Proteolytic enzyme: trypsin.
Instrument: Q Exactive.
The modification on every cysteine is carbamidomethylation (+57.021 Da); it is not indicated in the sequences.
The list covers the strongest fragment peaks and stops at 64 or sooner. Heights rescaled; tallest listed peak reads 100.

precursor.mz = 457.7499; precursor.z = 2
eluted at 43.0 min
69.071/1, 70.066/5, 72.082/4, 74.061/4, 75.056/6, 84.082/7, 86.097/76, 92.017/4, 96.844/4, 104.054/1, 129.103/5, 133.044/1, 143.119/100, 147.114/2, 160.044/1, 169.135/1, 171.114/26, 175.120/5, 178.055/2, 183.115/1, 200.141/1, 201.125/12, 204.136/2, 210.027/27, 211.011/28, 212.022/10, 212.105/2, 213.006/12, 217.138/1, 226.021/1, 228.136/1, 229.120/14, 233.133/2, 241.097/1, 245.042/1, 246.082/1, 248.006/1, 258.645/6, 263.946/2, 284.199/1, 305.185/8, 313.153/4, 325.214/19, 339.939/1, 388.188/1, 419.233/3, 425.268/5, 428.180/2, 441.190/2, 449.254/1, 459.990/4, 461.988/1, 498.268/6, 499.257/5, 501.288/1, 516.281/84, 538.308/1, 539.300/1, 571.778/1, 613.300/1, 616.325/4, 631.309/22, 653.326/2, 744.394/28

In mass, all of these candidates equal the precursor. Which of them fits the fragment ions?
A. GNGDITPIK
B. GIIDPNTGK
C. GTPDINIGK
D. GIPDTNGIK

Chosen: B (GIIDPNTGK). The b and y ions that match come to 1 for A, 9 for B, 2 for C and 3 for D.

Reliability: very high
Peak labels: 70.066 = P immonium, 74.061 = T immonium, 84.082 = K-NH3 immonium, 86.097 = L/I immonium, 129.103 = y1-H2O+, 143.119 = a2+, 147.114 = y1+, 171.114 = b2+, 201.125 = internal ID-CO, 204.136 = y2+, 212.105 = internal PN, 229.120 = internal ID, 258.645 = y5++, 284.199 = b3+, 305.185 = y3+, 313.153 = internal PNT, 428.180 = internal DPNT, 498.268 = y5-H2O+, 499.257 = y5-NH3+, 516.281 = y5+, 613.300 = y6-H2O+, 631.309 = y6+, 744.394 = y7+